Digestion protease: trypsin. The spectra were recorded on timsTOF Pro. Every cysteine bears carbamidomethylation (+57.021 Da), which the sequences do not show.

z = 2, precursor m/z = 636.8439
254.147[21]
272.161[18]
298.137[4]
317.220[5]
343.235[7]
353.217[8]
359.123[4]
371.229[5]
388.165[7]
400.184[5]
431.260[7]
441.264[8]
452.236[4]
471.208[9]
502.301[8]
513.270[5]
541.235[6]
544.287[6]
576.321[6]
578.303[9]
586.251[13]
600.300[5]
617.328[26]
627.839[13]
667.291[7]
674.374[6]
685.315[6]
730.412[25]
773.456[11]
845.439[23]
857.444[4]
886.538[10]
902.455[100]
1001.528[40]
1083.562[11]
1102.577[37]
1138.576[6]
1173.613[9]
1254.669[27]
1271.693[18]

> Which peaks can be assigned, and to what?
mz,ion
254.147,b3-18
272.161,b3
317.220,y3
343.235,a4
353.217,b4-18
371.229,b4
400.184,DANV internal
431.260,y4
502.301,y5
578.303,y12-18^2
600.300,y6-17
617.328,y6
627.839,p-18^2
730.412,y7
845.439,y8
902.455,y9
1001.528,y10
1102.577,y11
1173.613,y12

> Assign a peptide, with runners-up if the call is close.
- VATVGDIDANVAK 99%

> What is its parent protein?
Cation/multidrug efflux pump AcrB (acrB, A0A0H3CCS3), residues 733 to 745.

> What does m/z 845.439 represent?
m/z 845.439 corresponds to y8, i.e. the last 8 residues (DIDANVAK), charge 1+.